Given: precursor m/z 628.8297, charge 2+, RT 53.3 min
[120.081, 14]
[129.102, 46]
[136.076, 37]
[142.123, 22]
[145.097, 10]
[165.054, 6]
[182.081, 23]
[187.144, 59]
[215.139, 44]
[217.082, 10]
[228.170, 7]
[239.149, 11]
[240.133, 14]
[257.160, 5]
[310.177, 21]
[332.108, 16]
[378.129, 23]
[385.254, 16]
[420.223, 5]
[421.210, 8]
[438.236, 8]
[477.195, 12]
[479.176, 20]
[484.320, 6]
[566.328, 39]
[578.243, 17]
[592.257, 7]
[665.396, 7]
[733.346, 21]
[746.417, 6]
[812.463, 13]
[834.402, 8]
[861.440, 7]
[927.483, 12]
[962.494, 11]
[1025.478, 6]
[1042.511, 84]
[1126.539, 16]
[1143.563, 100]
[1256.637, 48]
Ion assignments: 182.08 is y1, 310.18 is y2, 438.24 is y3, 566.33 is y4, 665.40 is y5, 812.46 is y6, 927.48 is y7, 1042.51 is y8, 1143.56 is y9, 215.14 is b2, 592.26 is b5, 420.22 is y3-18, 421.21 is y3-17, 1025.48 is y8-17, 1126.54 is y9-17, 187.14 is a2, 217.08 is int(TD), 228.17 is int(VK), 257.16 is int(KQ), 332.11 is int(TDD), 378.13 is int(DDF), 385.25 is int(KQK), 477.20 is int(DDFV), 479.18 is int(TDDF), 484.32 is int(VKQK), 120.08 is imm F, 136.08 is imm Y
Peptide: ITDDFVKQKY, probability 99%
Theoretical neutral mass: 1255.6449 Da | Precursor mass error: -0.0 ppm | Matched intensity: 73% | Cleavages seen: 9 of 9 | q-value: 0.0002 | Protein: Melanoma-associated antigen D4 (MAGED4, Q96JG8) | Species: Homo sapiens | Order not fixed by the main ion series: none

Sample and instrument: The sample originates from Homo sapiens. The sample: extract: MHC class I immunoprecipitated peptides. No enzymatic digestion preceded the measurement of these peptides. The instrument was orbitrap.